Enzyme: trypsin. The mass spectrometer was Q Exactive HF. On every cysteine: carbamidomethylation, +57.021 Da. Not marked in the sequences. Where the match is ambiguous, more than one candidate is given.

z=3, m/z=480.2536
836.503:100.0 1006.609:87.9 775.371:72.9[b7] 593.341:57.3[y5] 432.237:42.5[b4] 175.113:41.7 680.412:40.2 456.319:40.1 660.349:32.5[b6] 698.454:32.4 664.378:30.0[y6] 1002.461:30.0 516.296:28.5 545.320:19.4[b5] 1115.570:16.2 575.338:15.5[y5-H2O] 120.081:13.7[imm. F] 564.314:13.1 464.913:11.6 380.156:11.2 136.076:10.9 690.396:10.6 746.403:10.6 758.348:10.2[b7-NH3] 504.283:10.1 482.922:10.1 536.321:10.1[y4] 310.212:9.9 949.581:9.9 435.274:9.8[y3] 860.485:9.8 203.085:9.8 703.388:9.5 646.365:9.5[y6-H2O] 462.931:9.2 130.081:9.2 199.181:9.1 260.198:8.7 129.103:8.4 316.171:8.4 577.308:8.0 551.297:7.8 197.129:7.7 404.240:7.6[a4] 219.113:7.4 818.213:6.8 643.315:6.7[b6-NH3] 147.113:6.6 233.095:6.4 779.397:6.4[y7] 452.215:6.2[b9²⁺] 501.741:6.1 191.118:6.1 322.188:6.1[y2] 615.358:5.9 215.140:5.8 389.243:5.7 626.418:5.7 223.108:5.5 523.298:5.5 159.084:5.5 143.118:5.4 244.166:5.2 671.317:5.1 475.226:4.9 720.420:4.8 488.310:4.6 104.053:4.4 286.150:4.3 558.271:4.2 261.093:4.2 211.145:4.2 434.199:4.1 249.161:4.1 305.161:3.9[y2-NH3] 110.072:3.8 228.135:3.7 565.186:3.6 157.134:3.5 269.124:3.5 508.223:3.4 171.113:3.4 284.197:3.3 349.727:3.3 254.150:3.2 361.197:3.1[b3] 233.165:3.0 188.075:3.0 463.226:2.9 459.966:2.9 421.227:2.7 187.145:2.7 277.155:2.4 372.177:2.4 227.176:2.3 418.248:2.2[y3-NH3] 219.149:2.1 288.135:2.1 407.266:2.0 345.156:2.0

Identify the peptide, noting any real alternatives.
RGFALDDAGTIFR
P(correct): 99%

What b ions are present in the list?
b3, b4, b5, b6, b7 and b9.

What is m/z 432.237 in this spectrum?
The identity of the m/z 432.237 peak is b4: the first 4 residues (RGFA), charge 1+.

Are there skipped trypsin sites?
Uncut after R1; total 1.